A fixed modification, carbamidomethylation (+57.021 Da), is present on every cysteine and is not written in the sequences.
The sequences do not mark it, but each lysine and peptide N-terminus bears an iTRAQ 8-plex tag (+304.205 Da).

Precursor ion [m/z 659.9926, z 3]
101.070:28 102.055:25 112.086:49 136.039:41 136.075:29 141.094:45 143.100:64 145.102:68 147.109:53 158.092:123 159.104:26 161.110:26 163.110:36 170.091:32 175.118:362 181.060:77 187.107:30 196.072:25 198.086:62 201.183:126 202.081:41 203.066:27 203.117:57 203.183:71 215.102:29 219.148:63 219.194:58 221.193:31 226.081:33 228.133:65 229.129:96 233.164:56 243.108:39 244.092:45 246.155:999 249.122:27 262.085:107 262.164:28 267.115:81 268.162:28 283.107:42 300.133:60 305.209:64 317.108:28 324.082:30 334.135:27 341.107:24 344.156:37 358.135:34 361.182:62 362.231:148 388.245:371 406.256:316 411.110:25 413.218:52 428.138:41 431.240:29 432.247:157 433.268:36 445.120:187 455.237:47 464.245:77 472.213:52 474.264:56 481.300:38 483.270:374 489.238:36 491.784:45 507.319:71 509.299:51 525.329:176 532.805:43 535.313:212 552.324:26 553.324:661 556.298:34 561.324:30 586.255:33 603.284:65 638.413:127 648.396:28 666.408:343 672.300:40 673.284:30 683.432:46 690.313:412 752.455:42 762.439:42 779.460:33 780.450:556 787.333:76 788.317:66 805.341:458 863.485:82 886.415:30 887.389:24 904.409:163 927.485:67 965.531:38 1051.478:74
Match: TFLNM[+15.9949]FVDSNQDAR (firm, 99%)
Chemical formula: C78[13C]7H132N23[15N]O28S | Precursor error: -0.5 ppm | Bond coverage: 13 of 13 | Precursor neutral mass: 1976.956 Da | Stretches of unproven order: none
Peak identities: 175.118 (y1); 246.155 (y2); 361.182 (y3); 489.238 (y4); 603.284 (y5); 690.313 (y6); 805.341 (y7); 904.409 (y8); 1051.478 (y9); 406.256 (b1); 553.324 (b2); 666.408 (b3); 780.450 (b4); 927.485 (b5); 158.092 (y1-17); 229.129 (y2-17); 344.156 (y3-17); 472.213 (y4-17); 586.255 (y5-17); 672.300 (y6-18); 673.284 (y6-17); 787.333 (y7-18); 788.317 (y7-17); 887.389 (y8-17); 535.313 (b2-18); 648.396 (b3-18); 762.439 (b4-18); 863.485 (b5-64); 525.329 (a2); 638.413 (a3); 752.455 (a4); 187.107 (internal VD-28); 202.081 (internal SN); 203.066 (internal DS); 215.102 (internal VD); 228.133 (internal LN); 243.108 (internal NQ); 244.092 (internal QD); 262.085 (internal NM[+15.9949]); 317.108 (internal DSN); 358.135 (internal NQD); 101.070 (imm Q); 112.086 (imm R-17); 305.209 (tag ion)

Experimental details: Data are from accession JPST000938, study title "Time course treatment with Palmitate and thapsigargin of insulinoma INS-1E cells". The sample originates from Rattus rattus. Protein cleavage by trypsin. Measured on LTQ Orbitrap Velos (HCD).